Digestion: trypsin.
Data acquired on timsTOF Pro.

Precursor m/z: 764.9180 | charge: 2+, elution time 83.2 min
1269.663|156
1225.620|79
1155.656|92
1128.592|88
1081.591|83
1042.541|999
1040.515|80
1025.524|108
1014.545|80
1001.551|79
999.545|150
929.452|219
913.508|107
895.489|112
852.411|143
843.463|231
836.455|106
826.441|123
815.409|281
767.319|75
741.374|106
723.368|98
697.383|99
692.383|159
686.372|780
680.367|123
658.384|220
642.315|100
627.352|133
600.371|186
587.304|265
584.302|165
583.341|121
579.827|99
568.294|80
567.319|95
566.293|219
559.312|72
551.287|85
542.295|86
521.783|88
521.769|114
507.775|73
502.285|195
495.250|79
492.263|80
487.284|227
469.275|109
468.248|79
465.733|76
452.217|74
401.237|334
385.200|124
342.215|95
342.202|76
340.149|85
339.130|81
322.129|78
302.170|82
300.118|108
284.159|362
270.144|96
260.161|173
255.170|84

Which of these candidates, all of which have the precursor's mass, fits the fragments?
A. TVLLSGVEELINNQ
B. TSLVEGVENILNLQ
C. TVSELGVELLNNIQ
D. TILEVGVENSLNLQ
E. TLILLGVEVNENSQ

B. b and y ions matched in the spectrum: 0 for A, 14 for B, 7 for C, 4 for D and 0 for E.

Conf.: confident, 99%
Fragment matches: y2+ 260.161 | y4+ 487.284 | y5+ 600.371 | y7+ 843.463 | y9+ 999.545 | y10+ 1128.592 | b3+ 302.170 | b4+ 401.237 | b6+ 587.304 | b7+ 686.372 | b8+ 815.409 | b9+ 929.452 | b10+ 1042.541 | b12+ 1269.663 | y4-H2O+ 469.275 | y5-NH3+ 583.341 | y6-NH3+ 697.383 | y7-NH3+ 826.441 | b3-H2O+ 284.159 | b10-NH3+ 1025.524 | a6+ 559.312 | a10+ 1014.545 | LVE internal 342.202